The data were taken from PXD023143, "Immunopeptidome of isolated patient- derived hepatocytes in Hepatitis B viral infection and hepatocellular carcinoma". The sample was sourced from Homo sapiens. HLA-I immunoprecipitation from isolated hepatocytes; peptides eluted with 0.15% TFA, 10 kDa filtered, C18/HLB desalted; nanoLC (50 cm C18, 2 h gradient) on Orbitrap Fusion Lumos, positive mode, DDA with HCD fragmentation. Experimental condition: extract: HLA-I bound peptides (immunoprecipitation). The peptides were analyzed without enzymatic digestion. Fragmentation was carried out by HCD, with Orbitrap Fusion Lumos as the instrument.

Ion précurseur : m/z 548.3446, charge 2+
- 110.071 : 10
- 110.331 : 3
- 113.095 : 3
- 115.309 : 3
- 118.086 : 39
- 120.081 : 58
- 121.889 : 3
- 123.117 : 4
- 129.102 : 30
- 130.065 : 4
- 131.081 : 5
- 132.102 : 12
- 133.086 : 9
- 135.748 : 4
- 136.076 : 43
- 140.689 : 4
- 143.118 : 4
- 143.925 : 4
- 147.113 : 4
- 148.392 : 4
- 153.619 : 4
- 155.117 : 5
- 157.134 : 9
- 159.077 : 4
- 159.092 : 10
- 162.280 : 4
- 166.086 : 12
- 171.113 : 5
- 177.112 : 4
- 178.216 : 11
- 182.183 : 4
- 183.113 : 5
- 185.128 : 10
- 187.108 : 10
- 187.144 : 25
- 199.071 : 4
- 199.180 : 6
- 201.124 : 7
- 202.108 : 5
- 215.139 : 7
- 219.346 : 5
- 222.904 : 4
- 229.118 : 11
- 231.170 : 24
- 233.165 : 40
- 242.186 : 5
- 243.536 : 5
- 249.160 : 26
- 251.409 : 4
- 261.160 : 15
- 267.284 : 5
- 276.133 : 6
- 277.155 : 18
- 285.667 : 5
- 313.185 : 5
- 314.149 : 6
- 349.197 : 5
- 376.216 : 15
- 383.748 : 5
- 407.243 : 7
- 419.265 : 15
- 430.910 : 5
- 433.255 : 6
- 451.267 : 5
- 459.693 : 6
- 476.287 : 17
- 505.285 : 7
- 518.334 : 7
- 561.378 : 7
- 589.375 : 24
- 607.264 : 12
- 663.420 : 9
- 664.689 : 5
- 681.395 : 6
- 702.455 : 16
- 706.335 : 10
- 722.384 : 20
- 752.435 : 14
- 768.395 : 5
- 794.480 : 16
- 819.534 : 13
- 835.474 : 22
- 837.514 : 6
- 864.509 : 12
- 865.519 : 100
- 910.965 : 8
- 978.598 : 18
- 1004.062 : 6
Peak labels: 118.086 = y1+ +V | 231.170 = y2+ +I | 819.534 = y7+ | 277.155 = b2+ +YL | 518.334 = b4+ +IK | 681.395 = b5+ +Y | 794.480 = b6+ +I | 865.519 = b7+ +A | 978.598 = b8+ +I | 249.160 = a2+ | 476.287 = internal KYIA | 136.076 = immonium Y
Hits:
#1 YLIKYIAIV, probability 0.99
Modified residues: none
Chemical formula: C56H90N10O12
Monoisotopic mass: 1094.6740 Da
Explained intensity: 32%
Cleavages seen: 6 of 8
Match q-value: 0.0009
Organism: Homo sapiens
Neutral mass: 1094.675 Da